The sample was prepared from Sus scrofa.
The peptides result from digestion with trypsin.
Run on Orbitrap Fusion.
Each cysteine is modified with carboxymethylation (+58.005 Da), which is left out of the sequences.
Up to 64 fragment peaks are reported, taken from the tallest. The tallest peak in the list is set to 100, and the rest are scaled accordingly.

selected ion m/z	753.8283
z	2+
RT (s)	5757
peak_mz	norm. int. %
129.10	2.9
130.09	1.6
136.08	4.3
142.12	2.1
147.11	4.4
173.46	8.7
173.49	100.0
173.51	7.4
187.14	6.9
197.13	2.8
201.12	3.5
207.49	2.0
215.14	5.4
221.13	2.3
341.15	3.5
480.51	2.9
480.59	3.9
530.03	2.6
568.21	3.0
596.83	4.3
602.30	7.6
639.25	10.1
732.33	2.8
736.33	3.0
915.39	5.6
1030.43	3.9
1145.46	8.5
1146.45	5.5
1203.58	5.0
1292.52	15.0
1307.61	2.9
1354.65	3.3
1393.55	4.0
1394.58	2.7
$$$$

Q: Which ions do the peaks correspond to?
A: 147.11 [y(1) +K] | 568.21 [y(4) +CCV] | 639.25 [y(5) +A] | 915.39 [y(7) +YI] | 1030.43 [y(8) +D] | 1145.46 [y(9) +D] | 1292.52 [y(10) +F] | 1393.55 [y(11) +T] | 215.14 [b(2) +IT] | 129.10 [y(1)-H2O] | 130.09 [y(1)-NH3] | 197.13 [b(2)-H2O] | 187.14 [a(2)] | 136.08 [imm(Y)]

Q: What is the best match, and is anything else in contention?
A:
* ITFDDYIACCVK - near certain, 99%

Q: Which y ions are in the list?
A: y1, y4, y5, y7, y8, y9, y10 and y11.

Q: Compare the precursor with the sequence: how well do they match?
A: theoretical_mz=753.8282; error=+0.2 ppm.

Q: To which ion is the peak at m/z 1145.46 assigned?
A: The ion y(9) gives the peak at m/z 1145.46; it corresponds to the last 9 residues (DDYIACCVK), charge 1+.